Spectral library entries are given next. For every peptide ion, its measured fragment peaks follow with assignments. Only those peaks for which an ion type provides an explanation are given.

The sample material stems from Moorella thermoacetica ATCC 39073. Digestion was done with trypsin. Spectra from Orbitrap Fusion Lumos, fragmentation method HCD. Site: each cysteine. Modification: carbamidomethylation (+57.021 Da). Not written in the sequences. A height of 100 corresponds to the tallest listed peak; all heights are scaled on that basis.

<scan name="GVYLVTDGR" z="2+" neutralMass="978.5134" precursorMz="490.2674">
<mass_to_charge>823.428 660.368 547.284 448.215 347.168 320.161 232.140 175.119 157.097 136.076 129.102</mass_to_charge>
<intensity>37 43 83 58 23 38 60 38 9 100 74</intensity>
<ion>"y7" "y6" "y5" "y4" "y3" "b3" "y2" "y1" "b2" "immonium Y" "a2"</ion>
</scan>
Confidence: strong, 90%

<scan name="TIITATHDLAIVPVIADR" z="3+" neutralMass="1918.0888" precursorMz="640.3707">
<mass_to_charge>1249.712 1181.682 1150.649 1066.673 1037.564 1019.553 966.525 953.573 900.531 882.542 853.452 852.985 796.450 787.447 769.457 670.389 659.879 653.365 573.337 474.267 361.184 335.698 310.213 300.156 215.139 197.129 187.144 175.119 110.072</mass_to_charge>
<intensity>4 8 23 4 53 4 13 10 21 10 10 10 4 55 14 100 3 4 9 19 6 19 3 4 13 10 32 19 5</intensity>
<ion>"b12" "y11" "b11" "y10" "b10" "b10-H2O" "b9" "y9" "y17-H2O(2+)" "y8" "b8" "y16(2+)" "y15(2+)" "y15-H2O(2+)" "y7" "y6" "y12(2+)" "y6-NH3" "y5" "y4" "y3" "y6(2+)" "b3-H2O" "DLA internal" "b2" "b2-H2O" "a2" "y1" "immonium H"</ion>
</scan>
Confidence: very strong, 99%

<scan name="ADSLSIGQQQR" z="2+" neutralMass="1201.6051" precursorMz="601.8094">
<mass_to_charge>1016.539 929.504 816.433 799.409 729.399 616.317 599.285 566.301 559.294 456.209 431.235 303.174 286.145 274.103 256.093 201.122 187.070 175.119 173.128 158.092</mass_to_charge>
<intensity>6 12 99 6 38 100 10 12 9 9 9 7 6 28 23 13 12 38 17 14</intensity>
<ion>"y9" "y8" "y7" "y7-NH3" "y6" "y5" "y5-NH3" "y10(2+)" "y4" "b5-H2O" "y3" "y2" "y2-NH3" "b3" "b3-H2O" "SL internal" "b2" "y1" "SL-CO internal" "y1-NH3"</ion>
</scan>
Confidence: very strong, 99%